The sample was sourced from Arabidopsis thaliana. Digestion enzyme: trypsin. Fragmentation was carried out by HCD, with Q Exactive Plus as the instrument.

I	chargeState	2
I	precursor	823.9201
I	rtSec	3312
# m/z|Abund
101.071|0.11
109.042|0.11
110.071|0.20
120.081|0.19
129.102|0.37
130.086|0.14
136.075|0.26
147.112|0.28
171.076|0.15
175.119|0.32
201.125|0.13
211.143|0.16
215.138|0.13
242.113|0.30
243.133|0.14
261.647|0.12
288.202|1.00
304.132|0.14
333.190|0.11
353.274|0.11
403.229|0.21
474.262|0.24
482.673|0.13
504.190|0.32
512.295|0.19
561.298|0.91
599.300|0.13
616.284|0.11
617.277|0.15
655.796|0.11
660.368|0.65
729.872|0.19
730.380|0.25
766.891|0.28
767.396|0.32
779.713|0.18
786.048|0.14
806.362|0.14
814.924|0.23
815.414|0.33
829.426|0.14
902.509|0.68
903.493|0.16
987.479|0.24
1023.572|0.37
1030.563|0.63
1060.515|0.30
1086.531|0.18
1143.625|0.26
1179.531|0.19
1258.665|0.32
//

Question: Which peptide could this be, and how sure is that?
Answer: STAEDLQK[GG]VSADLR
Probability correct: 99%

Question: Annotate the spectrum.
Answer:
175.119	y1 +R
288.202	y2 +L
403.229	y3 +D
474.262	y4 +A
561.298	y5 +S
660.368	y6 +V
902.509	y7 +K[GG]
1030.563	y8 +Q
1143.625	y9 +L
1258.665	y10 +D
729.872	y12(2+) +AE
504.190	b5
617.277	b6 +L
987.479	b8 +QK[GG]
1086.531	b9 +V
171.076	b2-18
242.113	b3-18
814.924	precursor-18(2+)
815.414	precursor-17(2+)
101.071	immonium Q
730.380	y12(2+) iso1

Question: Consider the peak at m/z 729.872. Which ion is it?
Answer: m/z 729.872 is assigned as y12(2+), that is, the last 12 residues (AEDLQKVSADLR), charge 2+.

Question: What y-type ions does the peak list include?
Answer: y1, y2, y3, y4, y5, y6, y7, y8, y9, y10 and y12.

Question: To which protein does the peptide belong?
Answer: 5-methyltetrahydropteroyltriglutamate--homocysteine methyltransferase 1 (MS1, O50008), residues 29 to 42 (shared; other genes: 1).